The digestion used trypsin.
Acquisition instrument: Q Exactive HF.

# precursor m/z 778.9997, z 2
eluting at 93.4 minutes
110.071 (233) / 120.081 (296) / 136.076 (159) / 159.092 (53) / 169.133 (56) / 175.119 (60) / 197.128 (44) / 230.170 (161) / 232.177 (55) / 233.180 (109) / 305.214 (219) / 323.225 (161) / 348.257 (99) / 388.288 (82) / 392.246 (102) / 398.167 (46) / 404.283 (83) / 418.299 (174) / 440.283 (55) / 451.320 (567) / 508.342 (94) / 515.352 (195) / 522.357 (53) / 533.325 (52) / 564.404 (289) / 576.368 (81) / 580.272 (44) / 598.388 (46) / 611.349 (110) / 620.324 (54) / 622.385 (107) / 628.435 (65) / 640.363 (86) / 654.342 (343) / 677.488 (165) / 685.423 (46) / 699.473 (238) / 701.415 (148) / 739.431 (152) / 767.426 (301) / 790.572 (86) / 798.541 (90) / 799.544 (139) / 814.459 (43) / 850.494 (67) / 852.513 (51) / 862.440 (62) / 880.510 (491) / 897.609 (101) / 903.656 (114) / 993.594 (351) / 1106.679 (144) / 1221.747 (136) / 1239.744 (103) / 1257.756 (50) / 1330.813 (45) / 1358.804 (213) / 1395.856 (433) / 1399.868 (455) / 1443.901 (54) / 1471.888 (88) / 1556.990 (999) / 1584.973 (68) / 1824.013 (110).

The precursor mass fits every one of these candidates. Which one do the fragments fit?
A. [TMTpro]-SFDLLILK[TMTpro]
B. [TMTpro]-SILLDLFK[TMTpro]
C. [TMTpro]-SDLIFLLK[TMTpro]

A. A count of matched b and y ions gives 11 for A, 4 for B and 7 for C.

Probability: 0.99
Ions assigned:
120.081 → imm. F
305.214 → cleaved tag
392.246 → b1
451.320 → y1
564.404 → y2
654.342 → b3
677.488 → y3
739.431 → a4
767.426 → b4
790.572 → y4
852.513 → a5
880.510 → b5
903.656 → y5
993.594 → b6
1106.679 → b7
1556.990 → precursor